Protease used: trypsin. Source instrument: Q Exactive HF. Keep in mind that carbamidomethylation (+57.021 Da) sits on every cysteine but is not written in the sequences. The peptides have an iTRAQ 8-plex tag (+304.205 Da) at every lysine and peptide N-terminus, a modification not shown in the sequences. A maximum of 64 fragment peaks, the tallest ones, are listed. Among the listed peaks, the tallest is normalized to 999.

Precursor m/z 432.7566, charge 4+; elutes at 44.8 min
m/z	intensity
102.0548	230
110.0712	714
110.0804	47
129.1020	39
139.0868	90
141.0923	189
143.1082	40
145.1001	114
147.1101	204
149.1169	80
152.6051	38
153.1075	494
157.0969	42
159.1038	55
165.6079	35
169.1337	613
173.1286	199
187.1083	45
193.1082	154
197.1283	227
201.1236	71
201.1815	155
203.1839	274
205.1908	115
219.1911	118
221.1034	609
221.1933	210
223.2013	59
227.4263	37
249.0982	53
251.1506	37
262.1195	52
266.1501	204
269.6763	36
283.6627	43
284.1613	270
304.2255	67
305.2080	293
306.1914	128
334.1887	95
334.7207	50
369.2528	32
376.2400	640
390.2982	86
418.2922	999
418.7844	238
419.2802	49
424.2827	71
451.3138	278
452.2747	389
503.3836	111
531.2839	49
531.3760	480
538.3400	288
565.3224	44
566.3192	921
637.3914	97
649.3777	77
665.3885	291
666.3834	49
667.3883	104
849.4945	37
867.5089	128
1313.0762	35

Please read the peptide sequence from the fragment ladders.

The uncharged mass of the precursor at m/z 432.7566 (4+) is 1726.997 Da.

y-ion ladder, read starting at the C-terminus, from H2O plus a proton (19.018):
y1 451.3138: +432.2960 = K(+304.21)
y2 538.3400: +87.0262 = S
y3 667.3883: +129.0483 = E
y5 867.5089: +200.1206 = a gap that fits L/I + S, or T + V (order open)
Final y -> MH+: 860.50 = residues left unassigned

b series, reading in from the N-terminus, initial value a proton (1.007):
b1 452.2747: +451.2674 = F with the terminal +304.21
b2 566.3192: +114.0445 = N
b3 665.3885: +99.0693 = V

Between the cleavages of b 665.3885 and y 867.5089, by the precursor mass: 196.11 = a gap that fits P + V (order open)

Sequence with mass gaps: FNV{196.11}{200.1206}ESK.

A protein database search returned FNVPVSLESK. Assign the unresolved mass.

PV accounts for the 196.11 gap (calc. 196.121).
SL accounts for the 200.1206 gap (calc. 200.116).
Calculated mass 1727.008 Da; observed 1726.997 Da.

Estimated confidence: secure, 99%
Assignments: Imm-E (102.0548), y(2) 2+ (269.6763), whole tag (305.2080), a(1) (424.2827), y(1) (451.3138), b(1) (452.2747), y(2) (538.3400), b(2) (566.3192), a(3) (637.3914), y(3)-H2O (649.3777), b(3) (665.3885), y(3) (667.3883), y(5)-H2O (849.4945), y(5) (867.5089)